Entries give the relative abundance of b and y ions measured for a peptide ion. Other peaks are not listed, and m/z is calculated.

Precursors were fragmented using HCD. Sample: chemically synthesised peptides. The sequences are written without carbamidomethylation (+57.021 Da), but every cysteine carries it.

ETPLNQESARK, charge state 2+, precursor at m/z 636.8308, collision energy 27
147.113 7 y1
231.098 41 b2
303.214 9 y2
328.150 6 b3
359.696 1 y6++
374.251 7 y3
416.717 21 y7++
441.234 8 b4
461.283 28 y4
473.259 9 y8++
521.786 999 y9++
555.277 7 b5
563.778 7 b10++
572.309 67 y10++
590.326 37 y5
683.336 4 b6
718.384 41 y6
812.378 4 b7
832.427 82 y7
945.511 18 y8
1042.564 113 y9
1126.549 6 b10

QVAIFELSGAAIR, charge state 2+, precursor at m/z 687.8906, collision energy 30
175.119 59 y1
228.134 294 b2
288.203 21 y2
299.171 369 b3
359.240 36 y3
412.255 83 b4
430.277 27 y4
482.267 15 y9++
487.299 159 y5
559.324 13 b5
574.327 353 y11++
574.331 353 y6
687.415 434 y7
801.451 4 b7
816.457 417 y8
945.504 23 b9
963.526 999 y9
1076.610 290 y10
1147.647 612 y11
1246.715 23 y12

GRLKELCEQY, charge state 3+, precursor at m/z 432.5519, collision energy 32
182.081 999 y1
214.130 119 b2
292.679 105 b5++
327.214 108 b3
349.221 208 b6++
429.237 384 b7++
455.309 131 b4
493.758 368 b8++
557.787 85 b9++
584.352 369 b5
697.436 265 b6

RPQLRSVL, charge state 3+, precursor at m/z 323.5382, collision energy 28
132.102 570 y1
191.614 48 b3++
254.161 505 b2
326.206 554 b5++
369.722 999 b6++
382.220 88 b3
419.256 236 b7++
474.303 87 y4
587.388 75 y5
651.405 38 b5

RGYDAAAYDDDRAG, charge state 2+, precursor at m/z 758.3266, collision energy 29
147.076 29 y2
303.178 481 y3
377.193 25 b3
418.204 999 y4
492.215 763 b9++
492.220 763 b4
533.231 377 y5
563.257 33 b5
634.294 74 b6
685.292 302 b12++
705.331 133 b7
720.811 68 b13++
811.322 33 y7
868.395 75 b8
882.359 43 y8
953.396 48 y9
983.422 306 b9
1024.433 545 y10
1098.449 654 b10
1139.460 28 y11
1213.476 245 b11
1359.545 67 y13

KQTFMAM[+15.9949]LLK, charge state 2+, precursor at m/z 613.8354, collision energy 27
147.113 443 y1
257.161 195 b2
260.197 170 y2
354.181 14 b6++
358.208 100 b3
373.281 84 y3
427.699 133 b7++
435.235 12 y7++
484.241 67 b8++
505.277 49 b4
520.316 80 y4
540.783 288 b9++
549.788 104 y9++
591.353 192 y5
636.317 34 b5
707.354 46 b6
722.394 227 y6
854.390 128 b7
869.462 267 y7
967.474 187 b8
970.510 999 y8
1080.558 293 b9
1098.569 631 y9

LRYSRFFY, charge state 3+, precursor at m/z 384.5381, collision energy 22
135.600 1 b2++
182.081 197 y1
270.192 6 b2
329.150 15 y2
338.698 90 b5++
412.232 150 b6++
485.767 999 b7++
519.761 19 y7++
632.319 6 y4
719.351 5 y5

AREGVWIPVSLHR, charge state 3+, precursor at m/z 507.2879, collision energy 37
175.119 155 y1
228.146 21 b2
256.651 6 y4++
306.185 8 y5++
312.178 45 y2
350.182 47 b6++
354.711 140 y6++
357.188 11 b3
406.724 7 b7++
414.210 34 b4
425.262 38 y3
512.294 493 y4
513.278 347 b5
611.362 219 y5
673.372 16 b12++
699.357 757 b6
708.415 999 y6
812.441 127 b7
821.499 16 y7

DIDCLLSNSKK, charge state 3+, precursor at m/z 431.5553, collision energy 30
147.113 397 y1
229.118 266 b2
275.208 89 y2
282.161 57 y5++
338.703 47 y6++
344.145 47 b3
362.240 55 y3
395.245 26 y7++
475.260 228 y8++
476.283 87 y4
504.176 50 b4
532.774 999 y9++
563.315 487 y5
676.399 504 y6
789.483 293 y7

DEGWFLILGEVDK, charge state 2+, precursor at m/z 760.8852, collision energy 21
245.077 116 b2
262.140 142 y2
302.098 178 b3
361.208 133 y3
488.178 349 b4
547.272 720 y5
660.356 873 y6
748.330 345 b6
773.440 458 y7
861.414 353 b7
886.524 580 y8
974.498 138 b8
1033.593 999 y9
1276.694 125 y11

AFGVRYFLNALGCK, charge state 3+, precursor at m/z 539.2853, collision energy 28
147.113 77 y1
219.113 118 b2
307.143 41 y2
364.165 164 y3
477.249 166 y4
534.785 82 b9++
548.286 124 y5
662.329 201 y6
670.861 88 y11++
694.367 117 b6
699.372 999 y12++
772.906 98 y13++
841.436 70 b7
954.520 80 b8

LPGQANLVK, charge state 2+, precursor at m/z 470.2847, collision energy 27
147.113 51 y1
211.144 33 b2
246.181 14 y2
268.166 4 b3
336.706 2 y6++
359.265 5 y3
365.216 2 y7++
396.224 6 b4
413.743 999 y8++
473.308 8 y4
544.345 33 y5
581.304 30 b6
672.404 26 y6
694.388 23 b7
729.425 193 y7
793.457 13 b8
826.478 121 y8

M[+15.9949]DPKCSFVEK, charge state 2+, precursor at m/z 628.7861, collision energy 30
147.113 131 y1
263.070 159 b2
276.155 109 y2
360.122 6 b3
375.224 31 y3
441.678 20 b7++
449.229 35 y7++
488.217 6 b4
497.755 999 y8++
522.292 9 y4
555.268 7 y9++
609.324 33 y5
648.248 20 b5
735.280 10 b6
769.355 177 y6
882.348 74 b7
897.450 51 y7
981.417 66 b8
994.503 278 y8
1109.530 21 y9
1110.459 43 b9

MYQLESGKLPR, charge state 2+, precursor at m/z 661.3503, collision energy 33
175.119 229 y1
272.172 372 y2
295.111 301 b2
329.206 50 y6++
385.256 193 y3
393.727 28 y7++
423.170 566 b3
450.269 100 y8++
513.351 64 y4
514.298 235 y9++
536.254 76 b4
570.372 249 y5
595.830 285 y10++
657.404 772 y6
665.296 33 b5
786.447 950 y7
899.531 999 y8
937.445 15 b8
1027.589 530 y9
1050.529 44 b9
1147.582 12 b10
1190.653 107 y10